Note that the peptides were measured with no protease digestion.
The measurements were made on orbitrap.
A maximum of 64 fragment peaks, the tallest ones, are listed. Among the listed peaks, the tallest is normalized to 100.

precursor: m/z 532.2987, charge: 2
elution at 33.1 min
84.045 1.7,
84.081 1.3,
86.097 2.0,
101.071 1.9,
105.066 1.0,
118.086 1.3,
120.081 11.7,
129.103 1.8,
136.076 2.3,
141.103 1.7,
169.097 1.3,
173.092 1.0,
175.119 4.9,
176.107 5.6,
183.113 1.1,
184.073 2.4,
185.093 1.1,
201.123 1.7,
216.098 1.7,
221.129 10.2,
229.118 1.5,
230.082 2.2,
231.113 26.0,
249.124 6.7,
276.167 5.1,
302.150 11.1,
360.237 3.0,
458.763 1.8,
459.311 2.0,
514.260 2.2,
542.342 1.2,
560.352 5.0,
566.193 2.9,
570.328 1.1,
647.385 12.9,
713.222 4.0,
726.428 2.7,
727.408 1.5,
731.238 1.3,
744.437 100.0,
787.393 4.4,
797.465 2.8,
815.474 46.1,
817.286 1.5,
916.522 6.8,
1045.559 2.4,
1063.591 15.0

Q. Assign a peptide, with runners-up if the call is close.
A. FTAPSTVGKR (prob. 99%)

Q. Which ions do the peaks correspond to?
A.
y1: 175.12
y3: 360.24
y5: 560.35
y6: 647.39
y7: 744.44
y8: 815.47
y9: 916.52
y9^2: 458.76
b2: 249.12
y5-18: 542.34
y7-18: 726.43
y7-17: 727.41
y8-18: 797.47
b2-18: 231.11
b3-18: 302.15
a2: 221.13
p: 1063.59
internal AP-28: 141.10
internal AP: 169.10
internal TA: 173.09
internal TV-18: 183.11
internal PS: 185.09
internal TV: 201.12
internal PSTVGK: 570.33
imm. K-17: 84.08
imm. F: 120.08

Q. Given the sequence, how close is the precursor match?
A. Error in ppm: +0.6 (calculated m/z 532.2984).